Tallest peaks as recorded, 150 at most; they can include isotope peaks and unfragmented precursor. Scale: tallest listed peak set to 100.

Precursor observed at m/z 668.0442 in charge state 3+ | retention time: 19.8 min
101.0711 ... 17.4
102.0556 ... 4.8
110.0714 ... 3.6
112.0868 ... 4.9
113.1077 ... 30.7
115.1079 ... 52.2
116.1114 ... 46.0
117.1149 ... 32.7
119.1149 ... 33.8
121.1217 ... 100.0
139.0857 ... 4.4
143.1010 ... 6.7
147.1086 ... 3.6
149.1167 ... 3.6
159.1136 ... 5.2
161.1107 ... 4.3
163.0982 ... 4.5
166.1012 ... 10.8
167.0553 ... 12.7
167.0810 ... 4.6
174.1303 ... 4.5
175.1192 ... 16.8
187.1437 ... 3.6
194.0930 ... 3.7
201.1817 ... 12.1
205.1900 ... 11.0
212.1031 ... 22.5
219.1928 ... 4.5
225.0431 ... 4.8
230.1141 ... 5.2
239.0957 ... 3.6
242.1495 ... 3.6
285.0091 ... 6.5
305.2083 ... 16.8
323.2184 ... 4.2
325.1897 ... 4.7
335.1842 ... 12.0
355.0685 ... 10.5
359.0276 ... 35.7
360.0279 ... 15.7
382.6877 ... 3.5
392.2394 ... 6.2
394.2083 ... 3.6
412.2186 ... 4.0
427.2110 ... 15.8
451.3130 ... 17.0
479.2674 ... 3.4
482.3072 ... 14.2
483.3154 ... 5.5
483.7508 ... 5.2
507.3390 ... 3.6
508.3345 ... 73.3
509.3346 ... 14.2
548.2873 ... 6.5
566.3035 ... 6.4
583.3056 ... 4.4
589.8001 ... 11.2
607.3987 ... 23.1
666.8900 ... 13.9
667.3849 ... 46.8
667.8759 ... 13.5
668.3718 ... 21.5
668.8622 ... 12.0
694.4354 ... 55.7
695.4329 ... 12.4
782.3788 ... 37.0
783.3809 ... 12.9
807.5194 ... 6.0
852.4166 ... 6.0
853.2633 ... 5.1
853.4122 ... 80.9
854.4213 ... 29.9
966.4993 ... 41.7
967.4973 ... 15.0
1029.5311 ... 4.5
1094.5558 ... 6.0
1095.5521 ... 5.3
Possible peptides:
- [iTRAQ8plex]-SSSSEAIQTISVGK[iTRAQ8plex] | near certain, 99%
PTMs: an iTRAQ 8-plex tag on the N-terminus and an iTRAQ 8-plex tag on K14; Molecular formula: C71[13C]14H148N22[15N]2O30; Matched intensity: 64%; Bond coverage: 12 of 13; Organism: Ctenopharyngodon idella
What each peak is: 451.3130 y1+ +K[iTRAQ8plex] | 508.3345 y2+ +G | 607.3987 y3+ +V | 694.4354 y4+ +S | 807.5194 y5+ +I | 392.2394 b1+ +[iTRAQ8plex]-S | 479.2674 b2+ +S | 566.3035 b3+ +S | 782.3788 b5+ +SE | 853.4122 b6+ +A | 966.4993 b7+ +I | 1094.5558 b8+ +Q | 548.2873 b3-H2O+ | 242.1495 int. IQ | 101.0711 imm. Q | 102.0556 imm. E | 305.2083 tag ion | 113.1077 reporter | 115.1079 reporter | 116.1114 reporter | 117.1149 reporter | 119.1149 reporter | 121.1217 reporter | 509.3346 y2+ 13C | 695.4329 y4+ 13C | 783.3809 b5+ 13C | 854.4213 b6+ 13C | 967.4973 b7+ 13C | 1095.5521 b8+ 13C

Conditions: The digesting enzyme was trypsin. The spectra were recorded on Q Exactive.